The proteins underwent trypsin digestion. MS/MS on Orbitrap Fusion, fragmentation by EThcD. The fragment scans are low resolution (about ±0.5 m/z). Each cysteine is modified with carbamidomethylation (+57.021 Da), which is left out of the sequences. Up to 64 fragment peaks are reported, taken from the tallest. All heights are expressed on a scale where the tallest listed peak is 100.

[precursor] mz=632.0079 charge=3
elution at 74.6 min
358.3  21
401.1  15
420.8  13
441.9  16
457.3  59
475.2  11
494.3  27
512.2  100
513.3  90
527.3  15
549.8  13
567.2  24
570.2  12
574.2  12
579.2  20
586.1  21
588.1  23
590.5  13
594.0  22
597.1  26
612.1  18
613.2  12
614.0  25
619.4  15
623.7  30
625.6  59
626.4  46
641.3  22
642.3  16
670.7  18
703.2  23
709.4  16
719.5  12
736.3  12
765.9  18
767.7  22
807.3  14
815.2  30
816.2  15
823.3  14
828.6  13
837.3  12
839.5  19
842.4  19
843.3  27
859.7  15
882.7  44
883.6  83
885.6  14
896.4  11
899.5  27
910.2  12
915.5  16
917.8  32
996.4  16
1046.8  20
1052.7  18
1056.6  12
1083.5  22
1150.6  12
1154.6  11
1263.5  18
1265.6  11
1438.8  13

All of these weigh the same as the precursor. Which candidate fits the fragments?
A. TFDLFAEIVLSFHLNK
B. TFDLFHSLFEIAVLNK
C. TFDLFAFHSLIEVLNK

C
Matches (b, y, c and z ions) = 10 for A, 15 for B and 22 for C.

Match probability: 0.99
Annotated peaks: {"z3": 358.3, "z4": 457.3, "c4": 494.3, "c5": 641.3, "y12^2": 709.4, "y13^2": 765.9, "y7": 828.6, "b7": 842.4, "c15^2": 882.7, "z8": 899.5, "y8": 915.5, "c8": 996.4, "c9": 1083.5, "c12": 1438.8}